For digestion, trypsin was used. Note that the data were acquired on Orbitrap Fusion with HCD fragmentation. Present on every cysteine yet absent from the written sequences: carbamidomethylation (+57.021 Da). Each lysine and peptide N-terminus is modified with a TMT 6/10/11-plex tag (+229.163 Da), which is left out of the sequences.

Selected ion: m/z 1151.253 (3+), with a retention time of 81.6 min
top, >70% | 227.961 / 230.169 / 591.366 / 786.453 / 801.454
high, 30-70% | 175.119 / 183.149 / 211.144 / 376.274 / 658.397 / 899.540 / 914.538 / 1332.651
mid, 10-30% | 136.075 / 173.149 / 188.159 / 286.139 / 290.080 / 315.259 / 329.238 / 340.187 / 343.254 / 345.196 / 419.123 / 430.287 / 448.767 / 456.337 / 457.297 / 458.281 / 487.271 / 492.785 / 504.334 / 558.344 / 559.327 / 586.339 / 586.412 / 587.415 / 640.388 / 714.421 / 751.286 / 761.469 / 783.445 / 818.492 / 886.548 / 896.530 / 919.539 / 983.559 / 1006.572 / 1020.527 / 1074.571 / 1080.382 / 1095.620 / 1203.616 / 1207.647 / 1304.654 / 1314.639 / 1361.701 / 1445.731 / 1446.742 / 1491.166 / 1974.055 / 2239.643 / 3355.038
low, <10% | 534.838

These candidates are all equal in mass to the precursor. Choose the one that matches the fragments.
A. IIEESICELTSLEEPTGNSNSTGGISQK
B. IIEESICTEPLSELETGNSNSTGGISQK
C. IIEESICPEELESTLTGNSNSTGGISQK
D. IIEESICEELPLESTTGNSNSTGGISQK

D

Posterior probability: 99%
Marked peaks: 230.169 [cleaved tag], 315.259 [a1], 340.187 [internal ELP], 343.254 [b1], 376.274 [y1], 419.123 [internal CEE], 456.337 [b2], 504.334 [y2], 591.366 [y3], 714.421 [b4], 761.469 [y5], 783.445 [b5-H2O], 801.454 [b5], 818.492 [y6], 886.548 [a6], 896.530 [b6-H2O], 914.538 [b6], 919.539 [y7], 1006.572 [y8], 1074.571 [b7], 1203.616 [b8], 1207.647 [y10], 1304.654 [y11-NH3], 1314.639 [b9-H2O], 1332.651 [b9], 1445.731 [b10]